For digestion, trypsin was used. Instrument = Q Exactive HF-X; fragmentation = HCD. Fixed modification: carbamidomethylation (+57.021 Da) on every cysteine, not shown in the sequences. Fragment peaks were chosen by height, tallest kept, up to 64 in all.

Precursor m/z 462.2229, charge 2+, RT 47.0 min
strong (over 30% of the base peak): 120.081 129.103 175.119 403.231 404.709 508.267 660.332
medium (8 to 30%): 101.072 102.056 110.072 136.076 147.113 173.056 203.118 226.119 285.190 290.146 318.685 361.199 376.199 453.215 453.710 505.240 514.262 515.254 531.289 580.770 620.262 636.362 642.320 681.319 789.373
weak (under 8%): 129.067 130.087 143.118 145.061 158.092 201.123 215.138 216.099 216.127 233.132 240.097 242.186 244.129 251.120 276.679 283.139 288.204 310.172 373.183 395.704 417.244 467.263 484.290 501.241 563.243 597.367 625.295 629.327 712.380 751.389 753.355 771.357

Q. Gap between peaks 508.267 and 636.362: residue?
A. Measured gap 128.095 versus residue mass 128.095: a match to lysine (K).

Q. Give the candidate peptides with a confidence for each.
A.
1) DGDKFWR [almost certain, 99%]

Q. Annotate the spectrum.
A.
175.12	y1+ +R
361.20	y2+ +W
508.27	y3+ +F
636.36	y4+ +K
318.69	y4++
751.39	y5+ +D
376.20	y5++
404.71	y6++ +G
173.06	b2+ +DG
563.24	b5+ +DKF
158.09	y1-NH3+
310.17	y4-NH3++
395.70	y6-H2O++
145.06	a2+
453.22	parent-H2O++
453.71	parent-NH3++
244.13	internal-DK
120.08	F immonium
Apparently also in the isolation window: LKQNLEEQLDR (3+), giving b2+ 242.19, y2+ 290.15, y3+ 403.23, b4+ 484.29, y4+ 531.29, y5+ 660.33, y6+ 789.37